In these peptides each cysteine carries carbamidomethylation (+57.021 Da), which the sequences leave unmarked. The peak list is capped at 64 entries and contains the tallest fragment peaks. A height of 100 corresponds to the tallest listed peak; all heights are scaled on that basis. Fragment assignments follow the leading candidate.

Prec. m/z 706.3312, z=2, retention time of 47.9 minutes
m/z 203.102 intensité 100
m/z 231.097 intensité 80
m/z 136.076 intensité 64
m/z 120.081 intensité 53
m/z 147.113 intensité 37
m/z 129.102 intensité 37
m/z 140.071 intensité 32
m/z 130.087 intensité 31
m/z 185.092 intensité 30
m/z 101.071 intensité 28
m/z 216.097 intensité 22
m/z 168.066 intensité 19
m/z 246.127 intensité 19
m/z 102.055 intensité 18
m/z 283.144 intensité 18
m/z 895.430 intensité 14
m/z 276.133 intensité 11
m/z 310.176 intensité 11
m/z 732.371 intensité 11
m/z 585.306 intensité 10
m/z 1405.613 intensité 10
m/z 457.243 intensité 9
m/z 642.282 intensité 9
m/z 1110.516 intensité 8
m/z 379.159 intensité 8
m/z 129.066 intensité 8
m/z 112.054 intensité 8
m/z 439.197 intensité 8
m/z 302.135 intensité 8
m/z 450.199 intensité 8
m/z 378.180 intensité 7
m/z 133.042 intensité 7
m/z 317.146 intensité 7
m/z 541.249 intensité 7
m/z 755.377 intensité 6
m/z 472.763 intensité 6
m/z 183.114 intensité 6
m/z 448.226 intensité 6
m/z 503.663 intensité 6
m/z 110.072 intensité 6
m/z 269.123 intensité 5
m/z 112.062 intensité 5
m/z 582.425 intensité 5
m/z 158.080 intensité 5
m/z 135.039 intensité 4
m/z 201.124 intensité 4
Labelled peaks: y1+ at 147.113, y2+ at 310.176, y3+ at 457.243, y4+ at 585.306, y5+ at 732.371, y6+ at 895.430, y6++ at 448.226, y8+ at 1110.516, b2+ at 231.097, b3+ at 302.135, y1-H2O+ at 129.102, y1-NH3+ at 130.087, a2+ at 203.102, SQ internal at 216.097, FQ internal at 276.133, SQY internal at 379.159, QYF internal at 439.197, ASQY internal at 450.199, Q immonium at 101.071, E immonium at 102.055, F immonium at 120.081, Y immonium at 136.076
Likeliest peptide: TEASQYFQFYK
Assignment confidence: confident, 99%
Runners-up: none
PTMs: none | Molecular formula: C67H90N14O20 | Error: +1.6 ppm | Matched intensity: 71% | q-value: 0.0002 | Measured neutral mass: 1410.648 Da

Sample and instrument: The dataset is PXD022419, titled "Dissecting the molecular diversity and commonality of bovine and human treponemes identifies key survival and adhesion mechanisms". Cell pellets lysed in SDS/DTT with heating and sonication, FASP digestion with trypsin, desalted; nanoLC on a 50 cm C18 column with a 90 min gradient; Q Exactive data-dependent top-10 HCD. Conditions of this sample: organism: Treponema pedis; material: cell pellet. Digest: trypsin. Which instrument? Q Exactive.